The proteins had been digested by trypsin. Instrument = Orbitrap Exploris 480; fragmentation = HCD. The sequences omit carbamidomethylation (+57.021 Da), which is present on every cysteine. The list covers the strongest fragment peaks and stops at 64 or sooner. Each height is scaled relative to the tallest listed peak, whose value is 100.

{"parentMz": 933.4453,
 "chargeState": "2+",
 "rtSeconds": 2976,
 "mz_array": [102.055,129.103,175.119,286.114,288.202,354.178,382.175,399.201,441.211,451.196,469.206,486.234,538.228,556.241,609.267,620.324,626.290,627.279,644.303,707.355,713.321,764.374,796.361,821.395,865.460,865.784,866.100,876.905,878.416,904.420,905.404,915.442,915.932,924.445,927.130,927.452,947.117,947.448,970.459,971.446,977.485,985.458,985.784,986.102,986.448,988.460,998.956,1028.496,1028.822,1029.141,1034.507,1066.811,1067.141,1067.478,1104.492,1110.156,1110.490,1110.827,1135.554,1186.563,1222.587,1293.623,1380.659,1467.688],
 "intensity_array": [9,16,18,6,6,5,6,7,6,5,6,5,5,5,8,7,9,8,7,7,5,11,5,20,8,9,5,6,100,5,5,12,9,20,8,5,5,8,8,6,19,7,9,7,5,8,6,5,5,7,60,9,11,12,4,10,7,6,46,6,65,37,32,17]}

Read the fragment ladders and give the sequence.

For precursor m/z 933.4453 and charge 2+: neutral mass 1864.876 Da.

For the y series, read from the C-terminus and start from water plus a proton (19.018):
y1 175.119: +156.101 = R
y2 288.202: +113.083 = L/I
y 620.324: +332.122 = unidentified residues
y 707.355: +87.031 = S
y 764.374: +57.019 = G
y 821.395: +57.021 = G
y 878.416: +57.021 = G
y 977.485: +99.069 = V
y 1034.507: +57.022 = G
y 1135.554: +101.047 = T
y 1222.587: +87.033 = S
y 1293.623: +71.036 = A
y 1380.659: +87.036 = S
y 1467.688: +87.029 = S
What remains between the final y ion and the whole peptide (MH+)? 398.20 = unidentified residues

b series, read from the N-terminus, beginning at a proton (1.007):
b 399.201: +398.194 = unidentified residues
b 486.234: +87.033 = S
b 644.303: +158.069 = possibly A + S, or G + T

These singly charged ions give only part of the sequence: [398.194]SSASTGVGGGS[332.122]LR. L stands for leucine or isoleucine, which have the same mass.

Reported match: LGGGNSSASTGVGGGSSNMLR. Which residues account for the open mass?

LGGGN accounts for the 398.194 gap (calc. 398.191).
SNM accounts for the 332.122 gap (calc. 332.115).
The whole peptide comes to 1864.870 Da, against 1864.876 measured.

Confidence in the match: very high
Matched peaks: [(175.119, "y1"), (286.114, "int(GGGN)"), (288.202, "y2"), (382.175, "b5-NH3"), (399.201, "b5"), (469.206, "b6-NH3"), (486.234, "b6"), (556.241, "b7-NH3"), (620.324, "y5"), (626.290, "b8-H2O"), (627.279, "b8-NH3"), (644.303, "b8"), (707.355, "y6"), (713.321, "b9-H2O"), (764.374, "y7"), (821.395, "y8"), (876.905, "y20 2+"), (878.416, "y9"), (924.445, "p-H2O 2+"), (970.459, "b12-H2O"), (971.446, "b12-NH3"), (977.485, "y10"), (1034.507, "y11"), (1135.554, "y12"), (1222.587, "y13"), (1293.623, "y14"), (1380.659, "y15"), (1467.688, "y16")]